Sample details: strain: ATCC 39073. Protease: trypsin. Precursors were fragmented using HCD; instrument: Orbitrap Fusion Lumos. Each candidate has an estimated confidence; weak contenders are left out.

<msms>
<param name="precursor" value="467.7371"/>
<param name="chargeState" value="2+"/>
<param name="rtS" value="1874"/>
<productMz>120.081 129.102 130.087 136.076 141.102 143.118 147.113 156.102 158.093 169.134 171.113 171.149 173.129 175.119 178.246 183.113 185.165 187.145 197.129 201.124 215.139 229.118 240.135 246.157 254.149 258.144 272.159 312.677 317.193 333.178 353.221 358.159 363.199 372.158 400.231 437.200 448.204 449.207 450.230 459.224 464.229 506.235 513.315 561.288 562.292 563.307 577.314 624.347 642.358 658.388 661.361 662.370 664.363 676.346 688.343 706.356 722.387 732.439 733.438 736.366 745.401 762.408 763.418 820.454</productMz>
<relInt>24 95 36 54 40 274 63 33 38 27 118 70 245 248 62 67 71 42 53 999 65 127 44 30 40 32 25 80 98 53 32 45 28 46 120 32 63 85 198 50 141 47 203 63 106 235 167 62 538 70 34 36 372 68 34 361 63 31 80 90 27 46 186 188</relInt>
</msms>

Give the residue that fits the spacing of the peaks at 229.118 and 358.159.
The difference is 129.041, which corresponds to glutamate (E), residue mass 129.043.

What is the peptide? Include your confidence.
#1 DIEIM(+15.99)AAR - high, 99%

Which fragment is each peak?
a2	201.124
y6-CH4SO	642.358
y6	706.356
y1	175.119
y5-CH4SO	513.315
y5	577.314
y4	464.229
b2	229.118
y4-CH4SO	400.231
y3	317.193
prec-NH3²⁺	459.224
b3	358.159
y1-NH3	158.093
y6-H2O	688.343
y2	246.157

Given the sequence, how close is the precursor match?
theoretical_mz=467.7368; error=+0.7 ppm.

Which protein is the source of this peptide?
SLH domain-containing protein (Moth_0188, Q2RM16), residues 585 to 592 (other genes whose proteins hold it: 2).